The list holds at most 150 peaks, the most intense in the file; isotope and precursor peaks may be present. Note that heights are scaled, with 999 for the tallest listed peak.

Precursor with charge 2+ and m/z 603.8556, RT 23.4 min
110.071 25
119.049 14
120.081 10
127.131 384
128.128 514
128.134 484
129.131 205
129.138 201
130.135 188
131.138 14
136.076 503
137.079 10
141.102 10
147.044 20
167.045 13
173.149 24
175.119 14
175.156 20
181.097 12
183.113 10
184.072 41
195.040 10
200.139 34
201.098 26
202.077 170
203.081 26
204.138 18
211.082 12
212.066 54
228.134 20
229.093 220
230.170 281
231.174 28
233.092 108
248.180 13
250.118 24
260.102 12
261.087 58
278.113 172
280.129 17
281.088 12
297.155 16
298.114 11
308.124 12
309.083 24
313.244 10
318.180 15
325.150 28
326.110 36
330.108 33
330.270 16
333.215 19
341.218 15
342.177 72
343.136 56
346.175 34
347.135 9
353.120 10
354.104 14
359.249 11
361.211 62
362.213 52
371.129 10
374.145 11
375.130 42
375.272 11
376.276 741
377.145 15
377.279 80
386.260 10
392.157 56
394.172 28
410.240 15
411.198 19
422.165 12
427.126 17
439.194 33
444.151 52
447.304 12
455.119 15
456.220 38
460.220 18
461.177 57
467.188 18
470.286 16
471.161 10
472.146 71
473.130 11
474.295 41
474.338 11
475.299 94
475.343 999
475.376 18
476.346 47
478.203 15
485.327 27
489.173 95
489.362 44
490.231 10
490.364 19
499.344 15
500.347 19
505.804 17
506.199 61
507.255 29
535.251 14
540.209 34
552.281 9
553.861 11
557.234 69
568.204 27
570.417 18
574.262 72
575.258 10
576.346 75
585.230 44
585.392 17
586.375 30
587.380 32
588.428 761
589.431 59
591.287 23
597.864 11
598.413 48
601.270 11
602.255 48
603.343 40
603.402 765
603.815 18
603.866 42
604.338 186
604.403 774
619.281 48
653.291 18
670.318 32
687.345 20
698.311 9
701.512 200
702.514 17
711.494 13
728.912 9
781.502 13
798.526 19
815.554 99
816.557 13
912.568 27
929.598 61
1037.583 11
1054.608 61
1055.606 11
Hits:
  YNNNLIVK[+229.1629] 0.99
Mods: a TMT 6/10/11-plex tag on K8; Share of listed intensity explained: 62%; Bond coverage: 6 of 7; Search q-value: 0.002; Observed mass: 1205.697 Da; Order not fixed by the main ion series: Y1-N2
Ions assigned:
475.343 → y2+
588.428 → y3+
376.276 → y1+
128.128 → tag reporter
136.076 → imm Y
128.134 → tag reporter
127.131 → tag reporter
230.170 → tag ion
229.093 → int NN
129.131 → tag reporter
129.138 → tag reporter
701.512 → y4+
130.135 → tag reporter
278.113 → b2+
815.554 → y5+
489.173 → b4-NH3+
377.279 → y1+ isotope
342.177 → int NNL
506.199 → b4+
929.598 → y6+
589.431 → y3+ isotope
261.087 → b2-NH3+
343.136 → int NNN
392.157 → b3+
602.255 → b5-NH3+
619.281 → b5+
476.346 → y2+ isotope
375.130 → b3-NH3+
456.220 → int NNNL
200.139 → int NL-CO
231.174 → tag ion isotope
912.568 → y6-NH3+
201.098 → int NN-CO
250.118 → a2+
591.287 → a5+
228.134 → int NL
798.526 → y5-NH3+
570.417 → y3-H2O+
702.514 → y4+ isotope
478.203 → a4+
341.218 → int NLI
131.138 → tag reporter
816.557 → y5+ isotope
260.102 → b2-H2O+
374.145 → b3-H2O+
359.249 → y1-NH3+
601.270 → b5-H2O+
137.079 → imm Y isotope

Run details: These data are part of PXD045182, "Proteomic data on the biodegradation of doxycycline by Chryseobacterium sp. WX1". Sample: Chryseobacterium sp. P567. Experimental condition: strain: WX1; material: cells; time: 24 h; medium: doxycycline degradation medium. The peptides come from proteins digested with trypsin. The peptide ions were fragmented by HCD; the mass spectrometer was Orbitrap Exploris 480.